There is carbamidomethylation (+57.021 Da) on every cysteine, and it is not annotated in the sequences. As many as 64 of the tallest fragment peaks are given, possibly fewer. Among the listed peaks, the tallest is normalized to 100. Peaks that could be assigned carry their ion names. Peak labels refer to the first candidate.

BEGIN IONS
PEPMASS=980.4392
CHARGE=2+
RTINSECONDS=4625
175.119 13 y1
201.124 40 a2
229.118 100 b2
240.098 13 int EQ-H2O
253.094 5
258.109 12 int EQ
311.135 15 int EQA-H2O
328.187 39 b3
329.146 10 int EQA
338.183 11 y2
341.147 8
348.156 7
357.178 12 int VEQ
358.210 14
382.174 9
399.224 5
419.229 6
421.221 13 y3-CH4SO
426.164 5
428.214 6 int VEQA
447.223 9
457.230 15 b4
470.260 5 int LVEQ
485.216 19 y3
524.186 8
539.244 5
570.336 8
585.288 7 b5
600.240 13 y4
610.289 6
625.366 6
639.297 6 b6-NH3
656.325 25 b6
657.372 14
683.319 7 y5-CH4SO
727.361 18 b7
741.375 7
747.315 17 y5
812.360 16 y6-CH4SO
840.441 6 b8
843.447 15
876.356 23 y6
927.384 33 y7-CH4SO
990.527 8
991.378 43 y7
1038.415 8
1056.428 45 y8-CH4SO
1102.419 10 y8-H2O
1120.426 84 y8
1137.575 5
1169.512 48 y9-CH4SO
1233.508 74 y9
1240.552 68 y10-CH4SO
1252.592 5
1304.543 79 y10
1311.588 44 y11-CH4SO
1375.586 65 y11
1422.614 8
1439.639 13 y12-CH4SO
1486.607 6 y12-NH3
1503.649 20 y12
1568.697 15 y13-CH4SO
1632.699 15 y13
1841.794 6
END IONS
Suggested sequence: DLVEQAALEDEFDM(ox)YR (confidence 99%)
Intensity explained: 86%
Cleavages seen: 14 of 15
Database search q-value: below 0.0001

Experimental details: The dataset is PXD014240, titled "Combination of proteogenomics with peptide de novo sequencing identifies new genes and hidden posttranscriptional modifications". Taxon: Sordaria macrospora. Conditions of this sample: strain: R19027 (wild type); genotype: wild type; genome: PRJNA391581; material: mycelium; time: 7 days; medium: BMM liquid medium; method: trypsin digestion, pH 8. Proteolytic enzyme: trypsin.